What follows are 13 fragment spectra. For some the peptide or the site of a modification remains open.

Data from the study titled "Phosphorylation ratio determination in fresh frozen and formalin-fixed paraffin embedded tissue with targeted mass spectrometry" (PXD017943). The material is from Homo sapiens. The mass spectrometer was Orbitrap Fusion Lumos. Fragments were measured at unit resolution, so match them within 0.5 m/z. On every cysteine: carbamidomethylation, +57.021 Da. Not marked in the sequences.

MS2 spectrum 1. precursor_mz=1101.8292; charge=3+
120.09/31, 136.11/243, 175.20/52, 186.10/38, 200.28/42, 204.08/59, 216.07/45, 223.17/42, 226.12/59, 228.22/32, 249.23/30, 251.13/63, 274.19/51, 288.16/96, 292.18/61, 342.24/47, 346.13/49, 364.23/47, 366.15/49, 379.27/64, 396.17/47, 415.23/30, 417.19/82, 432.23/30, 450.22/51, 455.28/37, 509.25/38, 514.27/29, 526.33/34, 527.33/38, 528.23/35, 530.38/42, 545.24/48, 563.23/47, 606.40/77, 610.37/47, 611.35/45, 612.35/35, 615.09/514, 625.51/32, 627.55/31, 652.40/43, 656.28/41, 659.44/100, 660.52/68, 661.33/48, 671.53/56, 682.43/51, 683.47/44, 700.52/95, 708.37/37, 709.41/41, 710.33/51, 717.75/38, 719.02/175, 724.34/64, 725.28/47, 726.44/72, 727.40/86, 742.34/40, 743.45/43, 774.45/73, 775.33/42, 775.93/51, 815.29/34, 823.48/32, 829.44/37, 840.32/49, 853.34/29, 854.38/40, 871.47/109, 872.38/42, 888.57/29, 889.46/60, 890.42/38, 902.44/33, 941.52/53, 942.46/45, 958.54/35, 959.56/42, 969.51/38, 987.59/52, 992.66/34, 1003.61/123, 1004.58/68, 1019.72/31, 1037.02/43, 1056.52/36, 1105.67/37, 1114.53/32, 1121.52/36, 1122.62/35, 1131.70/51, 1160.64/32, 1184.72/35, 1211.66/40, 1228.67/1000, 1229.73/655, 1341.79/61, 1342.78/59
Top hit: SQT(+79.97)SQDLFSYQALYSYIPQNDDELELR (confidence 0.45) or SQTS(+79.97)QDLFSYQALYSYIPQNDDELELR (confidence 0.30) or S(+79.97)QTSQDLFSYQALYSYIPQNDDELELR (confidence 0.20)
The fragments leave the site open.
Protein: Sorbin and SH3 domain-containing protein 1 (SORBS1, Q9BX66)
Peak identities (best match):
- 1228.67: y10
- 1229.73: y10 13C
- 615.09: y10^2+
- 136.11: immonium Y
- 719.02: b12^2+
- 1003.61: y8
- 871.47: y7-H2O
- 659.44: y5
- 288.16: y2
- 727.40: b6
- 417.19: y3
- 774.45: y6
- 1004.58: y8 13C
- 1341.79: y11
- 1342.78: y11 13C
- 175.20: y1
- 987.59: b8
- 1131.70: y9
- 840.32: b7
- 216.07: b2
- 775.33: y6 13C
- 530.38: y4
- 872.38: y7-H2O 13C
- 742.34: b7-H3PO4
- 1056.52: b9-H2O
- 120.09: immonium F
- 514.27: b5-H3PO4

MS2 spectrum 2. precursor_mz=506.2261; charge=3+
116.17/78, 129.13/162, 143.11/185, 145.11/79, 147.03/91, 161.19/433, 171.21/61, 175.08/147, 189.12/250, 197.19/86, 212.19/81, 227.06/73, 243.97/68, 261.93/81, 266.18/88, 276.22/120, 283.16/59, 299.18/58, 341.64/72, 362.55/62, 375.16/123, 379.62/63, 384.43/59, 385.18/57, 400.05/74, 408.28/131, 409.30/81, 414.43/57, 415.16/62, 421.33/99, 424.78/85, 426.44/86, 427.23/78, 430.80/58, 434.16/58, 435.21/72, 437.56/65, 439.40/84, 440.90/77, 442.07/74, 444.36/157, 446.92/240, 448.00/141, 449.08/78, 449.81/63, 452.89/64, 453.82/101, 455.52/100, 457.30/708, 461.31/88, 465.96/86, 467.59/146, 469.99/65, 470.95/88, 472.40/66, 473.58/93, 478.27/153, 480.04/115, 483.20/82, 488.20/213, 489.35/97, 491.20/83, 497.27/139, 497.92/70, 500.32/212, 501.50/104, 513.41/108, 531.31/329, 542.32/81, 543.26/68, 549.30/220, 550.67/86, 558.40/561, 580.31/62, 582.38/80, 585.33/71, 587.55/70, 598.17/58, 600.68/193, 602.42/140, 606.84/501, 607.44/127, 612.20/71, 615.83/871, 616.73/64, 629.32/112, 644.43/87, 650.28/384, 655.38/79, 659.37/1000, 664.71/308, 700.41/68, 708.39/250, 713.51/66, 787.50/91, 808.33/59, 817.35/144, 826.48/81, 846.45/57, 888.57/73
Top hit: TSDLRDEASS(+79.97)VTR (confidence 0.95)
PTMs: phosphorylation on S10
Theoretical neutral mass: 1515.6566 Da
Precursor mass error: -0.1 ppm
Protein: Zinc finger CCCH domain-containing protein 18 (ZC3H18, Q86VM9)
Order not shown by the fragments: R5-D6
Peak identities:
- 659.37: y12-H3PO4^2+
- 615.83: y11-H3PO4^2+
- 558.40: y10-H3PO4^2+
- 161.19: a2
- 531.31: y5-H3PO4
- 664.71: y11^2+
- 708.39: y12^2+
- 189.12: b2
- 488.20: b9^2+
- 500.32: precursor-H2O^3+
- 175.08: y1
- 817.35: b7
- 607.44: y10^2+
- 375.16: y3
- 276.22: y2
- 629.32: y5
- 473.58: precursor-H3PO4^3+
- 550.67: y9^2+
- 542.32: y4
- 888.57: b8
- 700.41: y6
- 415.16: y7^2+
- 846.45: y8-H3PO4

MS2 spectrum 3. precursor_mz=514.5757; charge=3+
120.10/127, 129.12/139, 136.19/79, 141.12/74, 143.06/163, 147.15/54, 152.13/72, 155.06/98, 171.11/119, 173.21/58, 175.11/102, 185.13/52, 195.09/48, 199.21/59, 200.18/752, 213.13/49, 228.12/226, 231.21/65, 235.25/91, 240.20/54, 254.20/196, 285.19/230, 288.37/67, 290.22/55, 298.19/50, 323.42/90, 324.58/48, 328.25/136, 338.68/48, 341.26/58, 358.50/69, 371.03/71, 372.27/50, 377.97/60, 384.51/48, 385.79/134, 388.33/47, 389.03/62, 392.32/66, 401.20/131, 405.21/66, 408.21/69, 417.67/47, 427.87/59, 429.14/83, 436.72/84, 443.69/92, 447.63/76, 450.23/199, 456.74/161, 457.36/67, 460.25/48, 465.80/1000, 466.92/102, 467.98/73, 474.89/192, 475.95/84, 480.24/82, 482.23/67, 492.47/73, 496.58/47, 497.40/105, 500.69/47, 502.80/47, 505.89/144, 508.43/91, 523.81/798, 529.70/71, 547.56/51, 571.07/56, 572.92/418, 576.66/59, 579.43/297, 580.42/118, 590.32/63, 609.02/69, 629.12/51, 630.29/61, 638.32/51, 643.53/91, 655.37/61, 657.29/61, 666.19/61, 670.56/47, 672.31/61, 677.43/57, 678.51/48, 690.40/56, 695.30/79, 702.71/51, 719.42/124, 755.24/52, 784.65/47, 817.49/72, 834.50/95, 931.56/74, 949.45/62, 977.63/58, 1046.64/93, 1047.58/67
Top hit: TS(+79.97)ARDPPDRGYVK (confidence 0.60) or T(+79.97)SARDPPDRGYVK (confidence 0.35)
The fragments leave the site open.
Peak identities (best match):
- 465.80: b12^3+ or y8^2+
- 523.81: y9^2+
- 228.12: y2-H2O
- 129.12: y1-H2O
- 171.11: b2-H3PO4
- 834.50: y7
- 1046.64: y9
- 136.19: immonium Y
- 931.56: y8
- 1047.58: y9 13C
- 147.15: y1

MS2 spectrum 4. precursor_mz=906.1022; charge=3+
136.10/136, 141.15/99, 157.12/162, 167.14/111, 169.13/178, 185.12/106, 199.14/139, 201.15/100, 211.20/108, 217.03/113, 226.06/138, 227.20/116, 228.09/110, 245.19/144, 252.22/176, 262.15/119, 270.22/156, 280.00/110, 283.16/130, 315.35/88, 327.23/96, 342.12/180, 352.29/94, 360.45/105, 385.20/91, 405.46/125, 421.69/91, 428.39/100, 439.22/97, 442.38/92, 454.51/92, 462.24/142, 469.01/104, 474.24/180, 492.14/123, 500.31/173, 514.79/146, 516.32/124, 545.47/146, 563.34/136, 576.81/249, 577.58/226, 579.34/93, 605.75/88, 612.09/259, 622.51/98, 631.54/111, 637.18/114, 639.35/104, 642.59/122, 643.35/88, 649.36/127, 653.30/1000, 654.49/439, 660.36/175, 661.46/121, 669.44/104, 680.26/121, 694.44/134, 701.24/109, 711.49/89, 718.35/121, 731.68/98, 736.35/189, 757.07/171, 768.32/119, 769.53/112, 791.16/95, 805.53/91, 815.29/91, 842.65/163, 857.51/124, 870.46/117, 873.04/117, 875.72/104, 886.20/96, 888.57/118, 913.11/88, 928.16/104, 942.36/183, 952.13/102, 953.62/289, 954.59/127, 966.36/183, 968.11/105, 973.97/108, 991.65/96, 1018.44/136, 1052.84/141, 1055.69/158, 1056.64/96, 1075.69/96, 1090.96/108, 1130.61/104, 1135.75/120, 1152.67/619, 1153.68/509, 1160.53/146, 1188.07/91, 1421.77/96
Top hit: DEPPPLSPAPLT(+79.97)PATPSSLDPFFSR (confidence 0.60) or DEPPPLS(+79.97)PAPLTPATPSSLDPFFSR (confidence 0.35)
The fragments leave the site open.
Protein: E3 ubiquitin-protein ligase HUWE1 (HUWE1, Q7Z6Z7)
Peak identities (best match):
- 653.30: y5
- 1152.67: y10
- 1153.68: y10 13C
- 654.49: y5 13C
- 576.81: y10^2+
- 736.35: b7
- 342.12: b3
- 157.12: y1-H2O
- 649.36: b6
- 718.35: b7-H2O
- 262.15: y2
- 768.32: y6
- 439.22: b4
- 1421.77: y13
- 1188.07: y22^2+
- 711.49: y13^2+

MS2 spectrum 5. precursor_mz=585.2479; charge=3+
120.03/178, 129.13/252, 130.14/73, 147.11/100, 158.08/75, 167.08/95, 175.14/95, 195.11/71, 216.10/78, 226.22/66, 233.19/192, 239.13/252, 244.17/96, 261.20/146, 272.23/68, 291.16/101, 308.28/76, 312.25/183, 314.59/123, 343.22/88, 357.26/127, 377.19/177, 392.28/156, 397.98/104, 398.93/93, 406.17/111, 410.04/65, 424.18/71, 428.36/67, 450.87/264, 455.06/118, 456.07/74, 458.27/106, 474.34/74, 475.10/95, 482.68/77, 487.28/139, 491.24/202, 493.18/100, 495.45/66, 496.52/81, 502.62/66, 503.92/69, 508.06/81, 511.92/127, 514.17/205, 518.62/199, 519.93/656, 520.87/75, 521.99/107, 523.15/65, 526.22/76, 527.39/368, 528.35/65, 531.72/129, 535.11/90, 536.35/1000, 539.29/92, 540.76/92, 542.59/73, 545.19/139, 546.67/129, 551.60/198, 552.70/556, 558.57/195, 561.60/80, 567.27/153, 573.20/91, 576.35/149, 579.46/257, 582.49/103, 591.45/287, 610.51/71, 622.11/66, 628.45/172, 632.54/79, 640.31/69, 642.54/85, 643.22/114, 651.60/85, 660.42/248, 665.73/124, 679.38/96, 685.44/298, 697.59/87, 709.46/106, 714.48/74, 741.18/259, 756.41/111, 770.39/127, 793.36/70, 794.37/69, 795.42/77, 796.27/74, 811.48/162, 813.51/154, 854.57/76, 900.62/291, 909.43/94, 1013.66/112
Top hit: THS(+79.97)S(+79.97)PALSQGHVTGSK (confidence 0.95)
PTMs: phosphorylation on S3 and phosphorylation on S4
Theoretical neutral mass: 1752.7233 Da
Precursor mass error: -0.8 ppm
Protein: PH and SEC7 domain-containing protein 2 (PSD2, Q9BQI7)
Order not shown by the fragments: T1-H2, P5-A6, G14-S15
Peak identities:
- 552.70: precursor-H3PO4^3+
- 685.44: y7
- 591.45: y12^2+
- 450.87: y9^2+
- 741.18: b6
- 579.46: precursor-H2O^3+
- 129.13: y1-H2O
- 239.13: b2
- 491.24: y5
- 628.45: y6
- 392.28: y4
- 813.51: y8
- 545.19: a4
- 643.22: b6-H3PO4
- 1013.66: y10
- 756.41: b7-H3PO4
- 406.17: b3
- 291.16: y3
- 147.11: y1
- 573.20: b4
- 216.10: y2-H2O
- 308.28: b3-H3PO4
- 526.22: b9-H2O^2+
- 474.34: y5-NH3

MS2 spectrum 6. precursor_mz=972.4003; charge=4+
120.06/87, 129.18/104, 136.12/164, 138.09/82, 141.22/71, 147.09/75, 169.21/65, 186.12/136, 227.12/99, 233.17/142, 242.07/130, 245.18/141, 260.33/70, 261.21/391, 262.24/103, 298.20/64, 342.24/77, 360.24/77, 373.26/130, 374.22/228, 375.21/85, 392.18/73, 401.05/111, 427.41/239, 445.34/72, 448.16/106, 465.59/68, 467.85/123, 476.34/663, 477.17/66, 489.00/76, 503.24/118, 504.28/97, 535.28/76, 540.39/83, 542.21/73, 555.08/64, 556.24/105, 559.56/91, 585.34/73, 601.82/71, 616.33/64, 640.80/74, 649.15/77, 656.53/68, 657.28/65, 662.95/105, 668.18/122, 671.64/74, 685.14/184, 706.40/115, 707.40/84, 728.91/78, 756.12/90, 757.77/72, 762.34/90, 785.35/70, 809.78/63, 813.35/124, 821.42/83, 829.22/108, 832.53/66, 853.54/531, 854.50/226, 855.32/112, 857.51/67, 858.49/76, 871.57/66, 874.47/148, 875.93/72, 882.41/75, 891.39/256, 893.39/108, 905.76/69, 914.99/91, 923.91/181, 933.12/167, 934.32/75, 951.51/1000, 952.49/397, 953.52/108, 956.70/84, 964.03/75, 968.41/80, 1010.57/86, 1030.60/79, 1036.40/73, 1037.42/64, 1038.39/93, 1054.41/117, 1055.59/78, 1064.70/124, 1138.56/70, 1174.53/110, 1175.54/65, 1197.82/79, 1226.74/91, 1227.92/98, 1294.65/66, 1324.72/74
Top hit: ANFDEENAYFEDEEEDSSNVDLPYIPAENS(+79.97)PTR (confidence 0.98)
PTMs: phosphorylation on S30
Theoretical neutral mass: 3885.5691 Da
Precursor mass error: +0.8 ppm
Protein: ATP-dependent RNA helicase DDX42 (DDX42, Q86XP3)
Order not shown by the fragments: A1-N2, F3-D4, N7-A8, F10-L22, P23-I25, P26-A27, E28-N29, P31-R33
Peak identities:
- 951.51: y8
- 476.34: y8^2+
- 853.54: y8-H3PO4
- 952.49: y8 13C
- 891.39: b8
- 427.41: y8-H3PO4^2+
- 136.12: immonium Y
- 186.12: b2
- 373.26: y3
- 1054.41: b9
- 706.40: b6
- 448.16: b4
- 556.24: y5-H3PO4
- 662.95: y11^2+
- 1226.74: y11-H3PO4
- 120.06: immonium F
- 540.39: y4
- 1055.59: b9 13C
- 1324.72: y11
- 392.18: y6^2+
- 1036.40: b9-H2O
- 1294.65: y23-H3PO4^2+

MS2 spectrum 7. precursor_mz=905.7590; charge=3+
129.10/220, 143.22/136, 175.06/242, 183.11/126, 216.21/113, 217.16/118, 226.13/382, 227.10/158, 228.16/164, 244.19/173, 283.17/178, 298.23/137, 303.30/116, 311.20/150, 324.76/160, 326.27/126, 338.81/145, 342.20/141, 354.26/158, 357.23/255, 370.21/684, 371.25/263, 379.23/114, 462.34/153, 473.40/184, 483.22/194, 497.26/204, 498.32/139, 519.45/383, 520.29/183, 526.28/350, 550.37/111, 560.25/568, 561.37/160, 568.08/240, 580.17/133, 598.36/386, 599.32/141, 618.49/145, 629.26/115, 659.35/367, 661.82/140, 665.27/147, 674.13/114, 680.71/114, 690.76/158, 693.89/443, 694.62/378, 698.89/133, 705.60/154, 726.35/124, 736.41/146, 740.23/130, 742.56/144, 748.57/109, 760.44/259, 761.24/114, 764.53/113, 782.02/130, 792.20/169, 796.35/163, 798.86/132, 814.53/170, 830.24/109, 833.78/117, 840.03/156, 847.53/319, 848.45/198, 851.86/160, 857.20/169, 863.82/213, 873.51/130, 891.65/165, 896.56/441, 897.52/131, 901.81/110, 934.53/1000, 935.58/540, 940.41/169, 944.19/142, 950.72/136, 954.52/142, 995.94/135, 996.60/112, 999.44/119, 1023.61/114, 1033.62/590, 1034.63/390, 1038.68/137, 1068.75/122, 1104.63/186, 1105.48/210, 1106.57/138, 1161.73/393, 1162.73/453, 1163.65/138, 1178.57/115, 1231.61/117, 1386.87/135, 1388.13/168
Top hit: SSSLSAANTS(+79.97)QTNPQGAVSSTVSGLQR (confidence 0.25) or SSSLSAANT(+79.97)SQTNPQGAVSSTVSGLQR (confidence 0.20) or SSS(+79.97)LSAANTSQTNPQGAVSSTVSGLQR (confidence 0.15) or SSSLSAANTSQT(+79.97)NPQGAVSSTVSGLQR (confidence 0.15)
The fragments leave the site open.
Peak identities (best match):
- 934.53: y9
- 1033.62: y10
- 560.25: y5
- 935.58: y9 13C
- 693.89: y14^2+
- 1161.73: y12
- 1034.63: y10 13C
- 659.35: y6
- 847.53: y8
- 760.44: y7
- 357.23: b4-H2O
- 175.06: b2 or y1
- 848.45: y8 13C
- 1104.63: y11
- 473.40: y4
- 891.65: b18^2+
- 561.37: y5 13C
- 665.27: b13^2+ or b14-H3PO4^2+
- 950.72: y19-H3PO4^2+
- 1386.87: y14
- 873.51: precursor-H3PO4^3+
- 999.44: y19^2+
- 1231.61: b13-H3PO4
- 303.30: y2
- 1178.57: y24-H3PO4^2+

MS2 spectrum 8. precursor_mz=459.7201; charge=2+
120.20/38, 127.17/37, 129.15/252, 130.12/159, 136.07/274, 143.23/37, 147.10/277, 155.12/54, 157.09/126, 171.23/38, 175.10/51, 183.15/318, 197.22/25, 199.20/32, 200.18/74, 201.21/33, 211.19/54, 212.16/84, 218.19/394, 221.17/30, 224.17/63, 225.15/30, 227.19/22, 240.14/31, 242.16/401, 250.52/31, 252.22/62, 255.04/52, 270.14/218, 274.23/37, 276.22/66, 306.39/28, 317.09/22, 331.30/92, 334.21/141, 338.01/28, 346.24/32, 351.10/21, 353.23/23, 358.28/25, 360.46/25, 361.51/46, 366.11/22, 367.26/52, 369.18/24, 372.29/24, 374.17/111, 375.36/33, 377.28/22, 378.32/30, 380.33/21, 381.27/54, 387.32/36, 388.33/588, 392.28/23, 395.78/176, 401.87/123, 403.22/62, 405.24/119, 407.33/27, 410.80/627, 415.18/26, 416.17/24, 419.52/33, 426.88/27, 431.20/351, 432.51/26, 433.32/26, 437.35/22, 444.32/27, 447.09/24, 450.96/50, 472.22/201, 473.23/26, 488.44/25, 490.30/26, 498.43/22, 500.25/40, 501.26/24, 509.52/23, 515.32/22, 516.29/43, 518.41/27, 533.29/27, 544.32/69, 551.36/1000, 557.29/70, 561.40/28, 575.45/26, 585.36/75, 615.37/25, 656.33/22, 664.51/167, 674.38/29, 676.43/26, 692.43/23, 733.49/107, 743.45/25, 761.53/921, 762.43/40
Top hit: SS(+79.97)LYGIAK (confidence 0.90) or S(+79.97)SLYGIAK (confidence 0.10)
The fragments leave the site open.
PTMs: phosphorylation on S2
Theoretical neutral mass: 917.4259 Da
Precursor mass error: -0.3 ppm
Protein: DENN domain-containing protein 4C (DENND4C, Q5VZ89)
Order not shown by the fragments: S1-S2
Peak identities (best match):
- 551.36: y5
- 410.80: precursor-H3PO4^2+
- 388.33: y4
- 218.19: y2
- 147.10: y1
- 136.07: immonium Y
- 129.15: y1-H2O
- 270.14: b3-H3PO4
- 664.51: y6
- 157.09: b2-H3PO4
- 733.49: y7-H3PO4
- 331.30: y3
- 200.18: y2-H2O
- 255.04: b2
- 674.38: b7-H3PO4
- 433.32: b4-H3PO4
- 490.30: b5-H3PO4

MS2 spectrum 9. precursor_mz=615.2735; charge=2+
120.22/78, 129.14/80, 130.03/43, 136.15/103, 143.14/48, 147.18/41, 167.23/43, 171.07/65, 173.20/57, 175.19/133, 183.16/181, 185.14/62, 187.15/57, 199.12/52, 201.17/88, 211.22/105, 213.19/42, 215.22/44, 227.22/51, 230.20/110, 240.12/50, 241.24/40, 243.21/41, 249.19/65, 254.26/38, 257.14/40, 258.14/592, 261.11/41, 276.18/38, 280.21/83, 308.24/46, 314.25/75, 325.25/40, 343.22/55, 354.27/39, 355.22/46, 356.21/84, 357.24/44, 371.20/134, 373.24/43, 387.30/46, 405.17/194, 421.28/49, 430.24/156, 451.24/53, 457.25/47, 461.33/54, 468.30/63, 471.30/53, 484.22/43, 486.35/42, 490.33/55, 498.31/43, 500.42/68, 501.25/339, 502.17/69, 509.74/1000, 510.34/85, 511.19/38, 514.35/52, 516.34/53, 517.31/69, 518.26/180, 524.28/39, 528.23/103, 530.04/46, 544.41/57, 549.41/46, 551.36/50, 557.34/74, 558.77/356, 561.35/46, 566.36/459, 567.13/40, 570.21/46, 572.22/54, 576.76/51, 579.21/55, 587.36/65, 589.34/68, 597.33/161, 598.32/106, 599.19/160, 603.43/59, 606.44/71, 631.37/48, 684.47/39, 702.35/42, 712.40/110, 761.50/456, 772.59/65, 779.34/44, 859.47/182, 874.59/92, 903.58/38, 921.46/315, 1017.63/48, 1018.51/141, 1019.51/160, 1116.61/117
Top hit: IPCFLAGDT(+79.97)R (confidence 0.99)
PTMs: phosphorylation on T9
Theoretical neutral mass: 1228.5312 Da
Precursor mass error: +1.0 ppm
Order not shown by the fragments: none
Peak identities:
- 509.74: y9-H3PO4^2+ or y8^2+
- 258.14: y2-H3PO4
- 566.36: precursor-H3PO4^2+
- 761.50: y7-H3PO4
- 558.77: y9^2+
- 501.25: y5-H3PO4
- 921.46: y8-H3PO4
- 859.47: y7
- 183.16: a2
- 518.26: b4
- 1019.51: y8
- 599.19: y5
- 430.24: y4-H3PO4
- 1018.51: y9-H3PO4
- 371.20: b3
- 175.19: y1
- 1116.61: y9
- 712.40: y6
- 211.22: b2
- 528.23: y4
- 874.59: b8
- 356.21: y2
- 120.22: immonium F
- 502.17: y5-H3PO4 13C
- 603.43: a5
- 343.22: a3
- 490.33: a4
- 471.30: y3
- 631.37: b5
- 373.24: y3-H3PO4
- 702.35: b6
- 684.47: b6-H2O

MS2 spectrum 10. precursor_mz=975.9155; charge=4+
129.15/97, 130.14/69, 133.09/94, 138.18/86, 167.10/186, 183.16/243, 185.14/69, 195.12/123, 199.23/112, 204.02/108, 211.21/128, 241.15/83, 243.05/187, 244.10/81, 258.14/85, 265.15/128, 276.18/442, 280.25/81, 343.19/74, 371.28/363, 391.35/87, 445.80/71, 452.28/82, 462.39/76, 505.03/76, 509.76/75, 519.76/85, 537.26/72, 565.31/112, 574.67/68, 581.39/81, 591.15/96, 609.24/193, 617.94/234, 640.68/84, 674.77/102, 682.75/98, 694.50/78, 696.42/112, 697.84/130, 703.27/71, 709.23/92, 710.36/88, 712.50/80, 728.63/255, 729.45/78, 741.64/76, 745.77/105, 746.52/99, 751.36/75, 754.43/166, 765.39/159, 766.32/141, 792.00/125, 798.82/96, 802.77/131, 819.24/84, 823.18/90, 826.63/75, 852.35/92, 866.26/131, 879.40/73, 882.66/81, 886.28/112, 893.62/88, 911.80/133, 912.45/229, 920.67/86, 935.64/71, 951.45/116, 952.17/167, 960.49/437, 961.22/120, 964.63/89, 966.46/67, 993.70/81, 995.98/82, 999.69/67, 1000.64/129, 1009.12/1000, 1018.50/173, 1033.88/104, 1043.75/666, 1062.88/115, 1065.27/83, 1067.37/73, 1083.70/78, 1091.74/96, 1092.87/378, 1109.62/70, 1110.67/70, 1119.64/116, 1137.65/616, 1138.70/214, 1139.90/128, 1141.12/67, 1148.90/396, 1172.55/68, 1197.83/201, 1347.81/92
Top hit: AGADIHAENEEPLCPLPS(+79.97)PPTSDSDSDSEGPEKDTR (confidence 0.65) or AGADIHAENEEPLCPLPSPPTSDS(+79.97)DSDSEGPEKDTR (confidence 0.15) or AGADIHAENEEPLCPLPSPPTSDSDS(+79.97)DSEGPEKDTR (confidence 0.05) or AGADIHAENEEPLCPLPSPPTS(+79.97)DSDSDSEGPEKDTR (confidence 0.05)
The fragments leave the site open.
Protein: Nuclear factor NF-kappa-B p100 subunit (NFKB2, Q00653)
Peak identities (best match):
- 1043.75: y19^2+ or y20-H3PO4^2+
- 1137.65: b11
- 276.18: y2
- 960.49: y18^2+
- 1148.90: y21^2+
- 1092.87: y20^2+
- 617.94: b12^2+
- 1138.70: b11 13C
- 1197.83: y22^2+
- 1018.50: y9
- 754.43: b14^2+
- 765.39: b8
- 565.31: b6
- 129.15: b2
- 391.35: y3
- 505.03: b10^2+
- 509.76: y9^2+
- 879.40: b9
- 537.26: a6

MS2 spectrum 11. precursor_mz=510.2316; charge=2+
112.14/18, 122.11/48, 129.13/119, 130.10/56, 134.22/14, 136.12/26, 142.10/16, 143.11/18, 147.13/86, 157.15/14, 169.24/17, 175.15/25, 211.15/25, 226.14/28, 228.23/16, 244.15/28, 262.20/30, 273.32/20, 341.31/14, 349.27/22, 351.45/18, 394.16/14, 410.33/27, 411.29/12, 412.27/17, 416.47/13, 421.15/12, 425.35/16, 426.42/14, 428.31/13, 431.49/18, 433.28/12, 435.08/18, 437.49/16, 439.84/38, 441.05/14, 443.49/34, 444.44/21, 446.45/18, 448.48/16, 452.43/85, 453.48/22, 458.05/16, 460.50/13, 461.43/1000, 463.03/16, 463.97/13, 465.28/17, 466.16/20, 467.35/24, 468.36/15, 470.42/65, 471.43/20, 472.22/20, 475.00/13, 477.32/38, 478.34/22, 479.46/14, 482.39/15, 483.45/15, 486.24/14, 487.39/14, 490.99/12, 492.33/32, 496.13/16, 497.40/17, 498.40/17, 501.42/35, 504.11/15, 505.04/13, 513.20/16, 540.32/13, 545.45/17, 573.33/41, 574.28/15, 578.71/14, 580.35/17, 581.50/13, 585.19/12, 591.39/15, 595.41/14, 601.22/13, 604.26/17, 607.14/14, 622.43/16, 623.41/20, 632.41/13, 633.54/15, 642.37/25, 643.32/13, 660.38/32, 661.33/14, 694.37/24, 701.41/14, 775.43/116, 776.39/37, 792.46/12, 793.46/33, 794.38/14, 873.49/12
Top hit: no reliable match

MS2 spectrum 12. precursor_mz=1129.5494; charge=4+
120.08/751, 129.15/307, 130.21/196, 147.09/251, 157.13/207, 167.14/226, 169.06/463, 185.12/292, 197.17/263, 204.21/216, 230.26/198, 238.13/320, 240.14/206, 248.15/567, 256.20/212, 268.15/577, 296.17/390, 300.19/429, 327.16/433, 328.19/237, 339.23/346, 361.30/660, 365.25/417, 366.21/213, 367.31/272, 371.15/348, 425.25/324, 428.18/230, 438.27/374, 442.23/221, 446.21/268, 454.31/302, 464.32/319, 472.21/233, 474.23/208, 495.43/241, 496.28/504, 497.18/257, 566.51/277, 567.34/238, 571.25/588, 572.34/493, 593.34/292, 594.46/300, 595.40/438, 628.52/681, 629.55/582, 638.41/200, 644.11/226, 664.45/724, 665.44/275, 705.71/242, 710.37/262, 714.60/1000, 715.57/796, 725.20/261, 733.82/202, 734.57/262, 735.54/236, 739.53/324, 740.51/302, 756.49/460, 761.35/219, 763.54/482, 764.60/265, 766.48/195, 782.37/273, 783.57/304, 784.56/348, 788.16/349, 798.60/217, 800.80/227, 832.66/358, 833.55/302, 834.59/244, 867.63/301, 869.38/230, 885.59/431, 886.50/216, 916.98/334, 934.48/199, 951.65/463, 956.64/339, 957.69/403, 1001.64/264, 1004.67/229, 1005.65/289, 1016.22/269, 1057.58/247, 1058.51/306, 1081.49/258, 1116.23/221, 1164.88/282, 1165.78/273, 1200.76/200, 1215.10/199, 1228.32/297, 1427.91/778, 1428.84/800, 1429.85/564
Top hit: none found

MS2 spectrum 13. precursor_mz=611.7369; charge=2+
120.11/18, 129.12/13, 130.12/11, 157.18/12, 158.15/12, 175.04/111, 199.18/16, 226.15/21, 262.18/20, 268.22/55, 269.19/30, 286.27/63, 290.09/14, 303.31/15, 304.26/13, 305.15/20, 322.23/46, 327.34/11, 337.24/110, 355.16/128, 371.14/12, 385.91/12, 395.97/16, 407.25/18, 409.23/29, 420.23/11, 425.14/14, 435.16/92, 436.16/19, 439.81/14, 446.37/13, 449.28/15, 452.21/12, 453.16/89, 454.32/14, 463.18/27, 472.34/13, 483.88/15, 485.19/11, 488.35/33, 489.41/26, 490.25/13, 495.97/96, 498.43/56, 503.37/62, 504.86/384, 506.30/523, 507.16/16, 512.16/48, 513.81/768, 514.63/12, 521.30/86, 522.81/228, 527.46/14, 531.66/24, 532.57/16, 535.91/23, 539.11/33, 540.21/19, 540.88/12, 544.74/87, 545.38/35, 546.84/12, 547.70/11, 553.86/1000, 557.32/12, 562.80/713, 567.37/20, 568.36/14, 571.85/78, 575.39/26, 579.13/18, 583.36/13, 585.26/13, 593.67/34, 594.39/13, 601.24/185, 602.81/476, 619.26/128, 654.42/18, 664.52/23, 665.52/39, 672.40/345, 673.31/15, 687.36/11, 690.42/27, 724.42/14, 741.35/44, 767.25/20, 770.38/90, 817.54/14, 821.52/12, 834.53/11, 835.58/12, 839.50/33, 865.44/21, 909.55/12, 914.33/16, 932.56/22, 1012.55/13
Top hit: ERS(+79.97)PS(+79.97)PSFR (confidence 0.99)
PTMs: phosphorylation on S3 and phosphorylation on S5
Theoretical neutral mass: 1221.4581 Da
Precursor mass error: +1.0 ppm
Protein: Choline-phosphate cytidylyltransferase A (PCYT1A, P49585)
Order not shown by the fragments: E1-R2, P4-S5
Peak identities:
- 562.80: precursor-H3PO4^2+
- 506.30: y4
- 602.81: precursor-H2O^2+
- 672.40: y6-H3PO4
- 355.16: b3-H3PO4
- 619.26: b5-H3PO4
- 175.04: y1
- 435.16: b3-H2O
- 770.38: y6
- 453.16: b3
- 286.27: b2
- 498.43: y8-H3PO4^2+
- 268.22: b2-H2O
- 322.23: y2
- 839.50: y7-H3PO4
- 488.35: y4-H2O
- 409.23: y3
- 575.39: y5-H3PO4
- 507.16: y4 13C
- 454.32: b3 13C
- 452.21: b4-H3PO4